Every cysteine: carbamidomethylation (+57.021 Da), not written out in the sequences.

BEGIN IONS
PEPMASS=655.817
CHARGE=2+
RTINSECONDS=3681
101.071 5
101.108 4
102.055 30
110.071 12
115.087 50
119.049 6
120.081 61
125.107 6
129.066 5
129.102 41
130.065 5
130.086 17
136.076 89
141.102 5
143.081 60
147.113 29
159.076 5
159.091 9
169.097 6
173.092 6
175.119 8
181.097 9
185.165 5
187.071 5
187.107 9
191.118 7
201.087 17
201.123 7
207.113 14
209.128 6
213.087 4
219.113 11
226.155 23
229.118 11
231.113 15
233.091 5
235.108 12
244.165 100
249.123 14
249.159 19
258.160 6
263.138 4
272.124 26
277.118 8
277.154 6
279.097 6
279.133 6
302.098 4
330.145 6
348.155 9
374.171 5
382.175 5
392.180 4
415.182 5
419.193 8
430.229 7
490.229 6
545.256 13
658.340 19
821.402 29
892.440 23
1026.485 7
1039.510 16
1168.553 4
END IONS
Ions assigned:
147.113	y_1 +K
244.165	y_2 +P
430.229	y_4 +AD
545.256	y_5 +D
658.340	y_6 +I
821.402	y_7 +Y
892.440	y_8 +A
1039.510	y_9 +F
1168.553	y_10 +E
143.081	b_2 +AA
272.124	b_3 +E
419.193	b_4 +F
490.229	b_5 +A
129.102	y_1-H2O
130.086	y_1-NH3
226.155	y_2-H2O
115.087	a_2
159.076	DA-CO internal
173.092	AE-CO internal
187.071	DA internal
191.118	FA-CO internal
201.087	AE internal
201.123	ID-CO internal
207.113	AY-CO internal
213.087	DP internal
219.113	FA internal
229.118	ID internal
235.108	AY internal
249.123	EF-CO internal
249.159	YI-CO internal
277.118	EF internal
277.154	YI internal
302.098	DAD internal
330.145	AEF-H2O internal
348.155	AEF internal
382.175	FAY internal
392.180	YID internal
415.182	IDAD internal
101.108	immonium K
102.055	immonium E
120.081	immonium F
136.076	immonium Y
Shortlist:
* AAEFAYIDADPK, near certain
Modified residues: none
Formula: C60H87N13O20
Cleavages seen: 9 of 11
From protein: BMA-LAM-3 (bma-lam-3, A0A0I9N666)
Residues: 2054-2065
Observed mass: 1309.619 Da
Order not fixed by the main ion series: A9-D10

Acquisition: The sample comes from Brugia malayi. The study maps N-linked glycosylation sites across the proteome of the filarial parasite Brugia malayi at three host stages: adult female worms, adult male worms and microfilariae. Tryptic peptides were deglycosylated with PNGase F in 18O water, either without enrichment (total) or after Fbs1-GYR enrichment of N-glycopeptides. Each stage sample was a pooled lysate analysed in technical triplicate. Sample details: material: microfilariae; time: microfilariae; treatment: PNGase F deglycosylation in 18O water; extract: total tryptic peptides (no enrichment). Digestion of the proteins employed trypsin. Recorded with HCD fragmentation (instrument: Q Exactive).